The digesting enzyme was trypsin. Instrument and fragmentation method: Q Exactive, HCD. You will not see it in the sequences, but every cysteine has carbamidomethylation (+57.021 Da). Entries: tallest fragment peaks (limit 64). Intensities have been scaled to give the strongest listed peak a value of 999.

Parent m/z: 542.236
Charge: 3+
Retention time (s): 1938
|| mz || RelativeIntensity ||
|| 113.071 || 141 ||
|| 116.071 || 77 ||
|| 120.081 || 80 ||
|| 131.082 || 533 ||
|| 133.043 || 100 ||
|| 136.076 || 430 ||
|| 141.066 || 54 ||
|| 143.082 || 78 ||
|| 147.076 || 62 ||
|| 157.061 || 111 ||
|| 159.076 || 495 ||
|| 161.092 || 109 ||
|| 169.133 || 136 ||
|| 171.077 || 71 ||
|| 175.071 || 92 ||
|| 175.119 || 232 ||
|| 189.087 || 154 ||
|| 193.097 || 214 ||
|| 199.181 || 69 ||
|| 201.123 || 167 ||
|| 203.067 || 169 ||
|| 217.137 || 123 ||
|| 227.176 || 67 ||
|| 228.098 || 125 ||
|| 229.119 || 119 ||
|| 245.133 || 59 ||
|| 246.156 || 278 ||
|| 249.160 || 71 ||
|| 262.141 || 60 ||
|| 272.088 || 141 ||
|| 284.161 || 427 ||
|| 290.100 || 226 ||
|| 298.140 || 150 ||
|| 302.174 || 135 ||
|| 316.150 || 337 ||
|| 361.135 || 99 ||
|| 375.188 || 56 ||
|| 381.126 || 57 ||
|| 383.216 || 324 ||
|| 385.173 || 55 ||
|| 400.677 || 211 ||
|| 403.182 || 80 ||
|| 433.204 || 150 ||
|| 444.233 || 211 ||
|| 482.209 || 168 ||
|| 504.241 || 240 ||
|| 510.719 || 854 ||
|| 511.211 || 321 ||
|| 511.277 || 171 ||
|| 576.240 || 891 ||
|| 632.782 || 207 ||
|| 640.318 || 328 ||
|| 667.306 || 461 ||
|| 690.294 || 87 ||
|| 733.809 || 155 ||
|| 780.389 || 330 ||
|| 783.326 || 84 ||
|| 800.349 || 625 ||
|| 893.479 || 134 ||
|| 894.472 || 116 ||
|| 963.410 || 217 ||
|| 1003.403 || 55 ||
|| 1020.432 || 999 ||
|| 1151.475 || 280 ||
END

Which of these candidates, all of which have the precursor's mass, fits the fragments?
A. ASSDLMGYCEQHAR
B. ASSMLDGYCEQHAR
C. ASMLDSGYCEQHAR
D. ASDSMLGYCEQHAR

Candidate A.

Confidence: 99%
Marked peaks:
m/z 131.082: a_2+
m/z 133.043: imm C(cam)
m/z 136.076: imm Y
m/z 141.066: b_2-H2O+
m/z 147.076: internal SS-CO
m/z 157.061: internal SS-H2O
m/z 159.076: b_2+
m/z 175.071: internal SS
m/z 175.119: y_1+
m/z 201.123: internal DL-CO
m/z 203.067: internal SD
m/z 217.137: internal LM-CO
m/z 228.098: b_3-H2O+
m/z 229.119: internal DL
m/z 245.133: internal LM
m/z 246.156: y_2+
m/z 272.088: internal SSD-H2O
m/z 290.100: internal SSD
m/z 298.140: internal SDL-H2O
m/z 316.150: internal SDL
m/z 361.135: b_4+
m/z 381.126: internal GYC
m/z 383.216: y_3+
m/z 400.677: y_6++
m/z 403.182: internal SSDL
m/z 482.209: y_7++
m/z 510.719: y_8++
m/z 511.277: y_4+
m/z 576.240: y_9++
m/z 632.782: y_10++
m/z 640.318: y_5+
m/z 690.294: y_11++
m/z 733.809: y_12++
m/z 783.326: y_6-NH3+
m/z 800.349: y_6+
m/z 963.410: y_7+
m/z 1003.403: y_8-NH3+
m/z 1020.432: y_8+
m/z 1151.475: y_9+
Probably co-isolated: STILYAGNDK/2 at m/z 541.28, with b_2+ 189.087, y_2+ 262.141, b_3+ 302.174, y_4+ 433.204, y_5+ 504.241, y_6+ 667.306, y_7+ 780.389, y_8+ 893.479